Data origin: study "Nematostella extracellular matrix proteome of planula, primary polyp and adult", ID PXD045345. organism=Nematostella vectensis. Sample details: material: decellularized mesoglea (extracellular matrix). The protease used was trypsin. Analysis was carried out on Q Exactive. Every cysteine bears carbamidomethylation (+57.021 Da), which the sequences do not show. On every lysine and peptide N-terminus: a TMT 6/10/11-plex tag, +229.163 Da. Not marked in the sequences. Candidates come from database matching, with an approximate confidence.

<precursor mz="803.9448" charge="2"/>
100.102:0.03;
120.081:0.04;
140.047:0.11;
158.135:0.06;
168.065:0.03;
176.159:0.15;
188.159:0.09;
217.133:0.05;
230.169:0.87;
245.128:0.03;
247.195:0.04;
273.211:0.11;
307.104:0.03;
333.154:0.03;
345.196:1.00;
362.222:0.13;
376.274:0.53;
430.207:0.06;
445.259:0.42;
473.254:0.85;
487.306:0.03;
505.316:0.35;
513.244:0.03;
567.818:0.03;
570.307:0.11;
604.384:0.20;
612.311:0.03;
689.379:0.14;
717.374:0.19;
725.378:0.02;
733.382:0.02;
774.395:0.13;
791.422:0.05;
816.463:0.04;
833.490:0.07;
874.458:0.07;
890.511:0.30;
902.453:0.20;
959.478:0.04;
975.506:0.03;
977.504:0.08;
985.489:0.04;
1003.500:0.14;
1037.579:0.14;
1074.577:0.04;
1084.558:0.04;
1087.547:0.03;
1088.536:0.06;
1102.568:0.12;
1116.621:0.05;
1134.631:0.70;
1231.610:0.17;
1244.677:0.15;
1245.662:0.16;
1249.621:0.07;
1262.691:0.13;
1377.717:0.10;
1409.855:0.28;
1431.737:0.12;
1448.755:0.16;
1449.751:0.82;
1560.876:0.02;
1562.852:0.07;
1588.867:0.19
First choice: DQPFGQTVEK
Estimated probability: 0.99
Not ruled out: none
Matched intensity: 72%
Bonds covered: 9 of 9
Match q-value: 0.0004
Measured neutral mass: 1605.875 Da
Stretches of unproven order: none
Assigned peaks: Imm-F 120.081, internal PF-CO 217.133, whole tag 230.169, internal PF 245.128, internal FGQ 333.154, b1 345.196, y1 376.274, internal QPFG 430.207, a2 445.259, b2 473.254, y2-H2O 487.306, y2 505.316, y8++ 567.818, b3 570.307, y3 604.384, a4 689.379, b4 717.374, b5 774.395, y5-NH3 816.463, y5 833.490, a6 874.458, y6 890.511, b6 902.453, a7 975.506, b7-H2O 985.489, b7 1003.500, y7 1037.579, a8 1074.577, b8-H2O 1084.558, b8 1102.568, y8-H2O 1116.621, y8 1134.631, b9 1231.610, y9-H2O 1244.677, y9-NH3 1245.662, y9 1262.691